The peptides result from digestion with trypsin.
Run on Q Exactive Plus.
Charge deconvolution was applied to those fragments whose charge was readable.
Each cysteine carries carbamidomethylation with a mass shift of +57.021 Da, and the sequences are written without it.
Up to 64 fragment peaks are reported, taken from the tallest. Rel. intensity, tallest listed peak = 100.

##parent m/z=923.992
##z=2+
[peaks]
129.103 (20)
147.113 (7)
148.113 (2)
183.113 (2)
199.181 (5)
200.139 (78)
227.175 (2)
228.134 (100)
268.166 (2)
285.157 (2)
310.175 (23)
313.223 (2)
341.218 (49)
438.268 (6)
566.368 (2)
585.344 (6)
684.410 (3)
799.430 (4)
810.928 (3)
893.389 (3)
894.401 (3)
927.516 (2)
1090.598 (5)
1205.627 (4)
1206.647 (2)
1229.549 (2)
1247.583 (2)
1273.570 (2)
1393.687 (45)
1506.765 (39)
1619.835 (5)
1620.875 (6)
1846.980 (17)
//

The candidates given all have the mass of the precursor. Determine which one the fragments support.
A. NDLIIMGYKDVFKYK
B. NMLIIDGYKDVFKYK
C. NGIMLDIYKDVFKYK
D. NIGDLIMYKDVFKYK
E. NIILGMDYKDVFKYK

Answer: E, NIILGMDYKDVFKYK.

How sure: 99%
Fragment assignments: [(129.103, "y1-H2O"), (147.113, "y1"), (199.181, "II-CO internal"), (200.139, "a2"), (227.175, "II internal"), (228.134, "b2"), (310.175, "y2"), (313.223, "a3"), (341.218, "b3"), (438.268, "y3"), (585.344, "y4"), (684.410, "y5"), (799.430, "y6"), (927.516, "y7"), (1090.598, "y8"), (1205.627, "y9"), (1393.687, "y11"), (1506.765, "y12"), (1619.835, "y13"), (1846.980, "prec")]